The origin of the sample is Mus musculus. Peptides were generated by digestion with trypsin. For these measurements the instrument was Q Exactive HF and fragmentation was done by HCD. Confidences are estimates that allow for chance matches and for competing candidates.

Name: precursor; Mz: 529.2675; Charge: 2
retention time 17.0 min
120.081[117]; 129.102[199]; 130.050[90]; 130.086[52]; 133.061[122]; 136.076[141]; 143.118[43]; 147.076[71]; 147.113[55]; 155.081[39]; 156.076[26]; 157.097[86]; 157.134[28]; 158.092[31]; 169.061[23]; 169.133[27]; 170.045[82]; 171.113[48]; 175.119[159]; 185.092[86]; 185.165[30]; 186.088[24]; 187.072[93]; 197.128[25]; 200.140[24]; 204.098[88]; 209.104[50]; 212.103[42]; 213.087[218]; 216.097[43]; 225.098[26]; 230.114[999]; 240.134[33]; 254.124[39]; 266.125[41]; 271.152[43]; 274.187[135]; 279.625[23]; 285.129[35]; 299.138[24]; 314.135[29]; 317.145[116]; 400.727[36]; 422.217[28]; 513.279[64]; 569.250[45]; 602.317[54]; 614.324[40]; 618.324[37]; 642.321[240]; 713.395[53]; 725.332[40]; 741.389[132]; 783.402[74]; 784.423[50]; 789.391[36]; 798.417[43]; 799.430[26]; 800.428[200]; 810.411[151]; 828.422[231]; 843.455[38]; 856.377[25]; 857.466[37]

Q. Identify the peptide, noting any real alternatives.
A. NRLEEVSPN
Reliability: 0.99

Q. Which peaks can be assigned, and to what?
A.
- 133.061: y1+
- 157.097: internal SP-CO
- 185.092: internal SP
- 212.103: y2-H2O+
- 213.087: y2-NH3+
- 230.114: y2+
- 254.124: b2-NH3+
- 271.152: b2+
- 299.138: y3-H2O+
- 317.145: y3+
- 513.279: b4+
- 614.324: a5+
- 642.321: b5+
- 713.395: a6+
- 741.389: b6+
- 800.428: a7+
- 810.411: b7-H2O+
- 828.422: b7+

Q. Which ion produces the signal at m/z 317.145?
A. That's y3+ at m/z 317.145, in other words the last 3 residues (SPN), charge 1+.

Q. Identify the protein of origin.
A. NADH-ubiquinone oxidoreductase 75 kDa subunit, mitochondrial (Ndufs1, Q91VD9), residues 644 to 652.

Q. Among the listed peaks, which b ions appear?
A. b2, b4, b5, b6 and b7.

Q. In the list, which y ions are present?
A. y1, y2 and y3.